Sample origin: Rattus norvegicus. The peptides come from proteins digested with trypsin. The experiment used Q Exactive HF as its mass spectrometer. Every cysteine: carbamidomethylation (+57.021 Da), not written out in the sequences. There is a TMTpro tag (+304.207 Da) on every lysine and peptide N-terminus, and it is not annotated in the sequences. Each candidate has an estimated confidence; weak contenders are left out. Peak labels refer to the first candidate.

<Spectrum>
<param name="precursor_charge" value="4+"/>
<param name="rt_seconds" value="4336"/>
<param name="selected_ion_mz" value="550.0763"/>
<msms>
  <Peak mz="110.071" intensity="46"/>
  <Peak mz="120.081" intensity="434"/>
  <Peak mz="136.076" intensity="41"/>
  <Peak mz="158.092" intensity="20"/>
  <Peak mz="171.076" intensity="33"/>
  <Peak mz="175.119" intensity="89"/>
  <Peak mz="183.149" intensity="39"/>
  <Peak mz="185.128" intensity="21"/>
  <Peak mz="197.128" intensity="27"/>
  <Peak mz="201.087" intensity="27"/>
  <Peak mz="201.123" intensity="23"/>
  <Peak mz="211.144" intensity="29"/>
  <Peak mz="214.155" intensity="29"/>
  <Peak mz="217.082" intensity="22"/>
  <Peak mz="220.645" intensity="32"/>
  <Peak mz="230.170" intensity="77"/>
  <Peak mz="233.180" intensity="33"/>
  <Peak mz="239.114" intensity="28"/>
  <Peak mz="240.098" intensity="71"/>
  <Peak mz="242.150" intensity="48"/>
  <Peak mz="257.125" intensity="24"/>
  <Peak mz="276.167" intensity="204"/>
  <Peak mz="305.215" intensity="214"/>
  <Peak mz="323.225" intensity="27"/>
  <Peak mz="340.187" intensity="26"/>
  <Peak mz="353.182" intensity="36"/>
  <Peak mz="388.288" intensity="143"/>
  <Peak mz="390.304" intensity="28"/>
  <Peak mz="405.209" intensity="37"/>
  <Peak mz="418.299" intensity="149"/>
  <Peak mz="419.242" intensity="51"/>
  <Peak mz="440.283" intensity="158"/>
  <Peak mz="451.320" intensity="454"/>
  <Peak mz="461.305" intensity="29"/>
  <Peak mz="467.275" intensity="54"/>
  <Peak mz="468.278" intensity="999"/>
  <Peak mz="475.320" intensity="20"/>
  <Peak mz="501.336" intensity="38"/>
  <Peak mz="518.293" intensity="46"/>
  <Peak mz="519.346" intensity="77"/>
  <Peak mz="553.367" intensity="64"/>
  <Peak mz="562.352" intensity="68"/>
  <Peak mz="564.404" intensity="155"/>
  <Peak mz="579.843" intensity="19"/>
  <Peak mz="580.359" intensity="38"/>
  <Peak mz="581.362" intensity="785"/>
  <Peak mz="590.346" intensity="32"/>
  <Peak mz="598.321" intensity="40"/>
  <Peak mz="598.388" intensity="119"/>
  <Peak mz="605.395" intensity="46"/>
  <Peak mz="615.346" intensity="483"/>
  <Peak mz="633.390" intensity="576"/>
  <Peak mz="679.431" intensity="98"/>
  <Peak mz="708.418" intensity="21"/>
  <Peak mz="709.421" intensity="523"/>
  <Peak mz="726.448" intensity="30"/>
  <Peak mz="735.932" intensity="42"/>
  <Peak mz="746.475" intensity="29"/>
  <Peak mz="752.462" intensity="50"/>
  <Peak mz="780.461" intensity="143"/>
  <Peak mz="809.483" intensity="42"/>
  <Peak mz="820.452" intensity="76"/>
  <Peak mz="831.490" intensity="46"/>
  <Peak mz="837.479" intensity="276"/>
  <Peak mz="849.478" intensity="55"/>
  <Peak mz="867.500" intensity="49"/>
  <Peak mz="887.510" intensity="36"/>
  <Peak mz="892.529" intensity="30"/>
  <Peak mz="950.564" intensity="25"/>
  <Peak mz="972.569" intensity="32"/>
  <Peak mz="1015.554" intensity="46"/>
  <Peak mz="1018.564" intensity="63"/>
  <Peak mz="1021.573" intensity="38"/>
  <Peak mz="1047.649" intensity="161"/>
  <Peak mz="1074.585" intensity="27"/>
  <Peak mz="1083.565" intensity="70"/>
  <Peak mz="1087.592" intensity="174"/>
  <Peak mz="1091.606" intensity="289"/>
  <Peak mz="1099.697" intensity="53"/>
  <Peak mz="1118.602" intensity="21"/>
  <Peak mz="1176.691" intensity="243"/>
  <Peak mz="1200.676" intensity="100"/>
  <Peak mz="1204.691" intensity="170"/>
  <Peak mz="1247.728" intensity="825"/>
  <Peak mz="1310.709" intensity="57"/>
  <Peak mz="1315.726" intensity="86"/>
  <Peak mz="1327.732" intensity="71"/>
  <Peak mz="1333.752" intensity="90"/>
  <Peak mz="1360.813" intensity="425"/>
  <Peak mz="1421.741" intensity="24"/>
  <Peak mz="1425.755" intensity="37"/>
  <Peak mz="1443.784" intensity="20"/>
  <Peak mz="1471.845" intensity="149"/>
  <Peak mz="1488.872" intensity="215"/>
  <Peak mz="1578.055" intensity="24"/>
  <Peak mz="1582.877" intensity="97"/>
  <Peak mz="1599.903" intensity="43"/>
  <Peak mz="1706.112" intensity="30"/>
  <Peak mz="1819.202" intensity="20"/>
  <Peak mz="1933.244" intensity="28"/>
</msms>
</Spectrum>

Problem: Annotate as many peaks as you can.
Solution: 175.119 = y1; 276.167 = y2; 405.209 = y3; 518.293 = y4; 615.346 = y5; 1047.649 = y6; 1176.691 = y7; 1247.728 = y8; 1360.813 = y9; 1488.872 = y10; 468.278 = b1; 581.362 = b2; 709.421 = b3; 837.479 = b4; 950.564 = b5; 158.092 = y1-NH3; 598.321 = y5-NH3; 579.843 = y7-H2O²⁺; 1471.845 = y10-NH3; 735.932 = y10-H2O²⁺; 1599.903 = y11-NH3; 820.452 = b4-NH3; 831.490 = b9-H2O²⁺; 440.283 = a1; 553.367 = a2; 809.483 = a4; 183.149 = int(PL-CO); 185.128 = int(LA); 201.087 = int(AE); 211.144 = int(PL); 214.155 = int(LQ-CO); 242.150 = int(LQ); 257.125 = int(QQ); 340.187 = int(PLE); 562.352 = int(EK); 633.390 = int(AEK); 746.475 = int(LAEK); 136.076 = Y immonium; 305.215 = cleaved tag

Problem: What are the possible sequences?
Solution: YLQQLAEKPLETR 0.99

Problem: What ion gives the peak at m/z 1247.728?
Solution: That's y8 at m/z 1247.728, in other words the last 8 residues (AEKPLETR), charge 1+.